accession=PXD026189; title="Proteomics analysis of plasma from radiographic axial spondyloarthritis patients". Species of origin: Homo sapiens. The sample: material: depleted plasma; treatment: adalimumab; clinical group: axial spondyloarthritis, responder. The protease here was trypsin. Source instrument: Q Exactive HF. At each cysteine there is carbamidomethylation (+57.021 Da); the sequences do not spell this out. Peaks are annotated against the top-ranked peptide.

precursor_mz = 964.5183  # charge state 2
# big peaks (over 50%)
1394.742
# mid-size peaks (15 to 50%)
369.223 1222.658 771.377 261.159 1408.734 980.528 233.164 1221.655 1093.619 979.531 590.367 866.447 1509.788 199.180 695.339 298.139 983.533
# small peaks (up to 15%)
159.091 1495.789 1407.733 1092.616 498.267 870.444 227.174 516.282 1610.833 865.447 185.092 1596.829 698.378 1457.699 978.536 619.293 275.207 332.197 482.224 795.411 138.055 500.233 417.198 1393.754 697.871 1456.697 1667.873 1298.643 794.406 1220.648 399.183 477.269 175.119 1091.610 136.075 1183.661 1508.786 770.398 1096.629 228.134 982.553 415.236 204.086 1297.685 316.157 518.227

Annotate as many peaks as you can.
175.119 y1, 369.223 y3, 498.267 y4, 771.377 y6, 870.444 y7, 983.533 y8, 1297.685 y11, 1394.742 y12, 697.871 y12²⁺, 1495.789 y13, 1596.829 y14, 1667.873 y15, 261.159 b2, 332.197 b3, 415.236 b4-H2O, 516.282 b5-H2O, 233.164 a2, 199.180 int LL-CO, 227.174 int LL, 159.091 W immonium, 698.378 y12²⁺ M+1

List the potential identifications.
FLATTPNSLLVSWQ(deam)PPR [very strong]

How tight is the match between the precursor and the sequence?
Calc. m/z 964.5175, error +0.9 ppm.

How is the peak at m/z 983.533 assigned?
The peak at m/z 983.533 comes from y8, that is, the last 8 residues (LVSWQPPR), charge 1+.

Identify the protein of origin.
Fibronectin (FN1, P02751), residues 2002 to 2018.